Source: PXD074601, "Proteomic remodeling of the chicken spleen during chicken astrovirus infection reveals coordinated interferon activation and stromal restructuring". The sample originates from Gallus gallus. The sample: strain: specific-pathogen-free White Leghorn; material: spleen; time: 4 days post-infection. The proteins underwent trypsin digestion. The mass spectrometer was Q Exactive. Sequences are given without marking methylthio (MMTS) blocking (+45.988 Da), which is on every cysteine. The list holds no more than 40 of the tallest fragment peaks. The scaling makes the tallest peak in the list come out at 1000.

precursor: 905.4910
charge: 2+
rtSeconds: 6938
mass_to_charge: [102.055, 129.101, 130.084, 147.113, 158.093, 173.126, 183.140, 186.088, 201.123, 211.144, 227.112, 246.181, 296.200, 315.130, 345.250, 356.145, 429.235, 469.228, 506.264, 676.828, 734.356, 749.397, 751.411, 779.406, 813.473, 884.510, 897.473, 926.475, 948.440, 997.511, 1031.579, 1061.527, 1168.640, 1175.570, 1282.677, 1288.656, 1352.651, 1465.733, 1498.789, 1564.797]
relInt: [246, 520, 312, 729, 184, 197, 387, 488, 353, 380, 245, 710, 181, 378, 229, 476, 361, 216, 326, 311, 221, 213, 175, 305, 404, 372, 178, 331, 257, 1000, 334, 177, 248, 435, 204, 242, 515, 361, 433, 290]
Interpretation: VTLDVNHFAPEELVVK - 0.99
Chemical formula: C83H132N20O25
Calculated mass: 1808.9672 Da
Precursor error: +0.1 ppm
Explained intensity: 67%
Bond coverage: 11 of 15
Neutral mass: 1808.967 Da
Order not shown by the fragments: V1-T2, L3-D4, P10-E12
Fragment matches:
997.511	b9
147.113	y1
246.181	y2
129.101	y1-H2O
1352.651	b12
356.145	int. PEE
813.473	y7
884.510	y8
429.235	b4
1465.733	b13
201.123	b2
1031.579	y9
926.475	b8
130.084	y1-NH3
676.828	b12++
779.406	b7
1564.797	b14
1168.640	y10
102.055	immonium E
345.250	y3
469.228	int. PEEL
1282.677	y11
173.126	a2
296.200	b3-H2O
751.411	a7